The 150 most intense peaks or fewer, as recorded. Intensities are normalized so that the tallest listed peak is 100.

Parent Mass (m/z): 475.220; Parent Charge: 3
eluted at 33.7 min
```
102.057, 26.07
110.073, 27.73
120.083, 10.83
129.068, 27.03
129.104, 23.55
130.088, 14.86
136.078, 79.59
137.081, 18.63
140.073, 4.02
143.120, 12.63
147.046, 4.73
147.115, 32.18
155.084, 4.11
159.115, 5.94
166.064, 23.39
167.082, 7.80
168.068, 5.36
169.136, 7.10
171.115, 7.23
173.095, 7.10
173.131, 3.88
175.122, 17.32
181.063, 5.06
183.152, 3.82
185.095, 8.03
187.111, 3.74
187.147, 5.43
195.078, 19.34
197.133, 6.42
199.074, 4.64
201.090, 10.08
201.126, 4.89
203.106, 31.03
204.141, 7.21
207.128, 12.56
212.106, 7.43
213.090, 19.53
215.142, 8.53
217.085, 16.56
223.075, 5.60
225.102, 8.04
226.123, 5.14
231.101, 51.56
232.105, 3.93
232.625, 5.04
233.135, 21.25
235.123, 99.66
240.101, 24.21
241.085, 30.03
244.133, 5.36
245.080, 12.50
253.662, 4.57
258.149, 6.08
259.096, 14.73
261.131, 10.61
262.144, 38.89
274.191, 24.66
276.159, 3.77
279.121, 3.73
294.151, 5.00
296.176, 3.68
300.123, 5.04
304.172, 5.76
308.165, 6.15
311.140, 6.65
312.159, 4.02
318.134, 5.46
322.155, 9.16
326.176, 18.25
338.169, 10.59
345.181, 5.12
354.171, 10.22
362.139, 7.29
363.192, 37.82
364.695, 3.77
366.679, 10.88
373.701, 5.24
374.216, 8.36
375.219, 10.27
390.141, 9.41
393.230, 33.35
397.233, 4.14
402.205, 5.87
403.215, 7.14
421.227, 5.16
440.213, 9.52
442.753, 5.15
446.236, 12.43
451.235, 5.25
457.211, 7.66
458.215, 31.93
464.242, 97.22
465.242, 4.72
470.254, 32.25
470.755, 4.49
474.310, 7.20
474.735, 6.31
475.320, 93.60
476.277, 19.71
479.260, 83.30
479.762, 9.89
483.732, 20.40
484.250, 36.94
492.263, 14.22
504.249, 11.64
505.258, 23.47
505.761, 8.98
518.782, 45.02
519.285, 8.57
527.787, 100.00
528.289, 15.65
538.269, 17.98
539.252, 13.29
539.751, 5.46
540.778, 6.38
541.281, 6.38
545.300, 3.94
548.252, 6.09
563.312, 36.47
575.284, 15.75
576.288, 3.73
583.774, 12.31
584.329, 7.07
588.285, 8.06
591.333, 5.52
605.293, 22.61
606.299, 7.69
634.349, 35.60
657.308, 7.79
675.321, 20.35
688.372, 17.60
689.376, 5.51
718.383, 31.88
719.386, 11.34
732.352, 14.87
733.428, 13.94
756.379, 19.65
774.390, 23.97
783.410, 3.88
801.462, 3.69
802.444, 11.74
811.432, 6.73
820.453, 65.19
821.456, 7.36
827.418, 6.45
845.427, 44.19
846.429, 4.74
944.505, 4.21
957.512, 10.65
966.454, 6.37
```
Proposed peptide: EQAESFGHSFER 0.90
PTMs: none
Calculated mass: 1422.6164 Da
Explained intensity: 12%
Bond coverage: 9 of 11
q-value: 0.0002
Protein match: Endoribonuclease YbeY (rnrY, A0A1D2KAJ2)
Species: Brochothrix thermosphacta
Neutral mass: 1422.638 Da
Assigned peaks:
- 241.09: b2-NH3+
- 110.07: Imm-H
- 102.06: a1+
- 240.10: b2-H2O+
- 483.73: y8++
- 538.27: y4+
- 175.12: y1+
- 732.35: y6+
- 539.25: y9-H2O++
- 583.77: y10++
- 366.68: y6++
- 120.08: Imm-F
- 338.17: y5++
- 440.21: y7++
- 311.14: b3-H2O+
- 966.45: y8+
- 548.25: y9++
- 539.75: y9-H2O++ M+1
- 451.24: y3+
- 226.12: y3++
Likely co-fragmented peptide: EEIPHSVAVTTDK (3+), giving y1+ 147.12, b2+ 259.10, y2+ 262.14, y3+ 363.19, y4+ 464.24, y5+ 563.31, b5+ 606.30, y6+ 634.35, y8+ 820.45, y9+ 957.51

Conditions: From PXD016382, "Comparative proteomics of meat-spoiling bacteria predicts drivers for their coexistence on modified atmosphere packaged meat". Protein digestion was performed with trypsin. Instrument: Q Exactive HF-X; fragmentation: HCD.